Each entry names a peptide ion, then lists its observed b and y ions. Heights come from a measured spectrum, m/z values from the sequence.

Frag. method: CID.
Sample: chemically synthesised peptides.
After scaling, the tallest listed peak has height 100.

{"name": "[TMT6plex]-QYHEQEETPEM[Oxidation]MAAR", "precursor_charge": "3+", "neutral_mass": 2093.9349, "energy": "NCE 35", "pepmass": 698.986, "productMz": [317.193,329.679,358.229,394.200,411.186,458.230,461.710,521.292,522.751,587.272,595.269,637.796,658.351,719.303,724.312,750.844,787.394,821.364,824.362,869.364,889.882,915.452,922.412,925.400,960.919,1044.495,1051.455,1173.537,1180.497,1274.585,1308.556], "relInt": [2,12,5,14,15,32,2,13,43,56,11,49,31,2,6,10,26,100,1,5,3,7,29,4,9,2,16,3,10,6,3], "assignment": ["y3","b3^2","b1","b4^2","y7^2","b5^2","y8^2","b2","b6^2","b7^2","y5","b8^2","b3","y12^2","y6","b10^2","b4","y7","b11^2","y14^2","b12^2","b5","y8","b13^2","b14^2","b6","y9","b7","y10","b8","y11"]}

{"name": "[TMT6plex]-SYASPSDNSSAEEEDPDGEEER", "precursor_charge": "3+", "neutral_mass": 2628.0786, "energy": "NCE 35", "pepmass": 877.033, "productMz": [304.162,317.202,416.178,433.204,473.691,480.266,538.212,551.303,562.247,602.734,619.268,638.335,667.255,702.773,734.295,735.387,746.290,789.806,822.419,831.348,846.827,904.340,937.446,946.375,947.857,996.383,1039.899,1051.489,1075.417,1138.521,1204.460,1225.553,1296.591,1333.503,1404.540,1425.633,1491.572,1578.604,1683.718,1798.745], "relInt": [5,3,13,16,2,10,2,29,5,3,24,50,16,18,13,6,15,10,24,100,16,5,15,77,31,13,3,15,27,10,24,13,16,16,6,13,3,2,2,3], "assignment": ["y2","b1","y7^2","y3","y8^2","b2","y9^2","b3","y4","y10^2","y5","b4","y11^2","y12^2","y6","b5","y13^2","y14^2","b6","y7","y15^2","y16^2","b7","y8","y17^2","y18^2","y19^2","b8","y9","b9","y10","b10","b11","y11","y12","b12","y13","y14","b14","b15"]}

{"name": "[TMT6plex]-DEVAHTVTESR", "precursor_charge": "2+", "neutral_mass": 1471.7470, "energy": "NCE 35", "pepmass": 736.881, "productMz": [262.151,345.197,346.682,391.194,441.730,450.730,474.240,491.264,492.241,500.265,541.788,564.786,573.308,591.310,606.309,644.345,649.825,692.357,781.404,829.416,882.452,900.453,981.520,999.522,1082.568,1128.564,1211.611,1298.643], "relInt": [39,31,5,8,15,3,51,8,10,1,6,5,41,15,13,45,10,100,21,33,14,39,15,43,3,34,43,17], "assignment": ["y2","b1","y6^2","y3","b6^2","y8^2","b2","b7^2","y4","y9^2","b8^2","y10^2","b3","y5","b9^2","b4","b10^2","y6","b5","y7","b6","y8","b7","y9","b8","y10","b9","b10"]}

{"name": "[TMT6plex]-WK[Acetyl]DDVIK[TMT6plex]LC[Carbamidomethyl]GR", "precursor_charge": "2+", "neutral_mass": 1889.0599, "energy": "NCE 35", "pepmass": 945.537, "productMz": [392.171,416.250,458.242,488.302,505.255,537.836,586.355,595.350,652.863,693.413,701.382,737.916,749.955,816.409,829.971,858.481,862.513,915.477,975.597,1028.561,1074.666,1189.693,1304.719,1385.819,1474.825,1498.903,1658.934,1715.955], "relInt": [3,12,1,2,6,8,16,17,3,14,88,6,10,89,7,18,18,100,11,10,73,71,12,8,10,5,1,8], "assignment": ["y3","b1","b5^2","y6^2","y4","y7^2","b2","y8^2","y9^2","b7^2","b3","y10^2","b8^2","b4","b9^2","b10^2","y5","b5","y6","b6","y7","y8","y9","b7","y10","b8","b9","b10"]}

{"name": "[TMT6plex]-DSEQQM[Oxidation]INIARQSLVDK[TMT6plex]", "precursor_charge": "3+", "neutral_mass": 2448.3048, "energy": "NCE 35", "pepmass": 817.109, "productMz": [376.276,766.390,790.487,1037.526], "relInt": [80,40,60,100], "assignment": ["y1","b11^2","y5","b16^2"]}

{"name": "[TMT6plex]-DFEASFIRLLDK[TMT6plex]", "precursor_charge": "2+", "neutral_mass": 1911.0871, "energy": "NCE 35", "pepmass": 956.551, "productMz": [345.197,376.276,491.303,492.266,598.319,604.387,610.882,621.308,646.400,654.861,692.345,710.922,711.403,717.471,768.917,779.377,784.456,873.572,926.446,986.656,1039.530,1133.724,1195.631,1220.756,1291.794,1308.715,1420.836,1421.799,1536.826,1567.905], "relInt": [6,39,3,3,2,2,2,10,18,1,5,1,4,5,76,4,100,4,24,2,4,2,3,2,7,1,2,5,51,3], "assignment": ["b1","y1","y2","b2","b8^2","y3","y8^2","b3","y9^2","b9^2","b4","y10^2","b10^2","y4","b11^2","b5","y11^2","y5","b6","y6","b7","y7","b8","y8","y9","b9","y10","b10","b11","y11"]}